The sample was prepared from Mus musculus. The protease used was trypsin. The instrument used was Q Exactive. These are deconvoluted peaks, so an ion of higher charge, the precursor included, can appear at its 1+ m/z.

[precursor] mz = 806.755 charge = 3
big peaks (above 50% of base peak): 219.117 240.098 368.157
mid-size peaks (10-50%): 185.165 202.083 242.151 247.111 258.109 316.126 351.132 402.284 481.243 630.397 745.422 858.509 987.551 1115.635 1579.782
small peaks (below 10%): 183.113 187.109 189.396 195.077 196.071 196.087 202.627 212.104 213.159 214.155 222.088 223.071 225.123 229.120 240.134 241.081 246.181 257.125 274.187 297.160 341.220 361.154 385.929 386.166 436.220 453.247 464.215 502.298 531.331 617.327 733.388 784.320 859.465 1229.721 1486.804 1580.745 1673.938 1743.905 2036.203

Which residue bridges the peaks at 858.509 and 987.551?
The gap equals 129.042 and corresponds to glutamate (E), which has a residue mass of 129.043.

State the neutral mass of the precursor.
2417.243 Da, calculated as (m/z − 1.00728) × 3.

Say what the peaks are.
183.113 is b2-CH4SO, 219.117 is a2, 247.111 is b2, 316.126 is int(NSN), 361.154 is b3, 402.284 is y3, 531.331 is y4, 630.397 is y5, 745.422 is y6, 858.509 is y7, 987.551 is y8, 1115.635 is y9, 1486.804 is y12

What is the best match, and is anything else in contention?
M(ox)VNSNLASVEELKEIDVEVRK
Match probability: 99%

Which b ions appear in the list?
b2 and b3.

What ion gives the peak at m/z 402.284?
The m/z 402.284 peak is y3, meaning the last 3 residues (VRK), charge 1+.

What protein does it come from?
Pyruvate dehydrogenase E1 component subunit alpha, somatic form, mitochondrial (Pdha1, P35486), residues 324 to 344.